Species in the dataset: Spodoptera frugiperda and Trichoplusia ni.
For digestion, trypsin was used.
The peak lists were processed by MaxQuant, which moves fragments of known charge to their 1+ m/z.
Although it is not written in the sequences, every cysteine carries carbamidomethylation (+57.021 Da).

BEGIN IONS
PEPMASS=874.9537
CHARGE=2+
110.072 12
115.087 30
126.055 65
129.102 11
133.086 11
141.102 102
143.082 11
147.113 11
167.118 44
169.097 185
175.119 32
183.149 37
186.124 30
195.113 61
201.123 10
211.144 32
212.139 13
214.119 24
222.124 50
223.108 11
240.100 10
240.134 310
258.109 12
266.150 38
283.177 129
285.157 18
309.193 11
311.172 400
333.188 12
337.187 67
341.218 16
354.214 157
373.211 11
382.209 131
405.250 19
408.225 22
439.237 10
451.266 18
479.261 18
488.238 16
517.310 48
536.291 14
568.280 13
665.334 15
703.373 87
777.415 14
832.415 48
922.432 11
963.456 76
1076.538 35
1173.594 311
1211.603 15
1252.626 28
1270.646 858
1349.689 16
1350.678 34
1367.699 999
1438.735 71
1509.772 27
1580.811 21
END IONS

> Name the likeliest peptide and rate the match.
* APAAAPPPLMEGEALASR	almost certain

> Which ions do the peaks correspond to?
175.119: y1
333.188: y3
517.310: y5
703.373: y7
832.415: y8
963.456: y9
1076.538: y10
1173.594: y11
1270.646: y12
1367.699: y13
1438.735: y14
1509.772: y15
1580.811: y16
169.097: b2
240.134: b3
311.172: b4
382.209: b5
479.261: b6
1252.626: y12-18
1349.689: y13-18
1350.678: y13-17
222.124: b3-18
141.102: a2
212.139: a3
283.177: a4
354.214: a5
451.266: a6
115.087: int AA-28
143.082: int AA
167.118: int PP-28
183.149: int PL-28
195.113: int PP
211.144: int PL
214.119: int AAA
240.100: int GEA-18
258.109: int GEA
266.150: int APP
337.187: int AAPP
405.250: int PPPL
408.225: int PAAAP
439.237: int PPLM
536.291: int PPPLM
568.280: int PPLME
665.334: int PPPLME

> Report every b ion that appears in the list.
b2, b3, b4, b5 and b6.

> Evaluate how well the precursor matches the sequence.
Calculation gives m/z 874.9536, hence an error of +0.1 ppm.